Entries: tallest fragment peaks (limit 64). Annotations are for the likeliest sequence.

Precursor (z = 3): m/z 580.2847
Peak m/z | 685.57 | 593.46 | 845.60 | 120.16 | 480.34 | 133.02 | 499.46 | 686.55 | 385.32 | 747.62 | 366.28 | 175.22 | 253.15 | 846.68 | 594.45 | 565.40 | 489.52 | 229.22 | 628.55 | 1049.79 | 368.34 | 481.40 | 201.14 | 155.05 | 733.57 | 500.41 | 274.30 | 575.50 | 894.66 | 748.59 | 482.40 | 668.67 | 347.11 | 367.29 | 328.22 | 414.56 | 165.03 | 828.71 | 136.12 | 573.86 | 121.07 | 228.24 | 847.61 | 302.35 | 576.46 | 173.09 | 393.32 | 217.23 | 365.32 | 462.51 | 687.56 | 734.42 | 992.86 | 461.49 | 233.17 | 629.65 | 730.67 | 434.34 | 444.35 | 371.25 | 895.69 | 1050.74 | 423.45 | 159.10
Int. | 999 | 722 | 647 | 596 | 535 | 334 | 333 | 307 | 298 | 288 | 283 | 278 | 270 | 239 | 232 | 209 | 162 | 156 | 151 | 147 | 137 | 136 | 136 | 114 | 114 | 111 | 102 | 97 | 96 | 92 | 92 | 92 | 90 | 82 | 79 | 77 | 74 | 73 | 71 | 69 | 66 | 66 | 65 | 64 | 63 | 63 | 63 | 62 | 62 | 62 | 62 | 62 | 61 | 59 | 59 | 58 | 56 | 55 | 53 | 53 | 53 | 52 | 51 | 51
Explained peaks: 175.22 (y1 +R), 385.32 (y3 +PL), 499.46 (y4 +N), 628.55 (y5 +E), 685.57 (y6 +G), 845.60 (y7 +C[Carbamidomethyl]), 423.45 (y7++), 1049.79 (y9 +GF), 573.86 (y10++ +P), 253.15 (b2 +DH), 366.28 (b3 +I), 480.34 (b4 +N), 593.46 (b5 +L), 747.62 (b7 +PG), 894.66 (b8 +F), 368.34 (y3-NH3), 462.51 (b4-H2O), 575.50 (b5-H2O), 120.16 (imm F), 367.29 (b3 isotope), 481.40 (b4 isotope), 500.41 (y4 isotope), 594.45 (b5 isotope), 629.65 (y5 isotope), 686.55 (y6 isotope), 748.59 (b7 isotope), 846.68 (y7 isotope), 895.69 (b8 isotope), 1050.74 (y9 isotope)
Likeliest peptide: DHINLPGFC[Carbamidomethyl]GENPLR (confidence 99%)
Modifications: carbamidomethylation on C9
Molecular formula: C75H115N23O23S
Calculated monoisotopic mass: 1737.8257 Da
Precursor error: +3.8 ppm
Bond coverage: 12 of 14
Protein match: Purine nucleoside phosphorylase (PNP, A0A8D2CDT2)
Taxon: Sus scrofa
Precursor neutral mass: 1737.832 Da
Residues whose order the peaks leave open: D1-H2, P13-L14

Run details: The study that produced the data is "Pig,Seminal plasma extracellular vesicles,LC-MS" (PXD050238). Source organism: Sus scrofa domesticus. Extracellular vesicles isolated from seminal plasma by differential ultracentrifugation and 0.22 µm filtration; lysed in 8 M urea, reduced, alkylated, trypsin-digested by FASP; C18 nano-LC with 12-step separation on Orbitrap Fusion, data-dependent MS/MS. Conditions of this sample: strain: Yorkshire; material: seminal plasma extracellular vesicles; extract: ultracentrifugation-isolated vesicles, urea lysis, FASP trypsin digest. Enzymatic digestion was performed using trypsin. Recorded with HCD fragmentation (instrument: Orbitrap Fusion). Fragment m/z values are accurate only to about 0.5.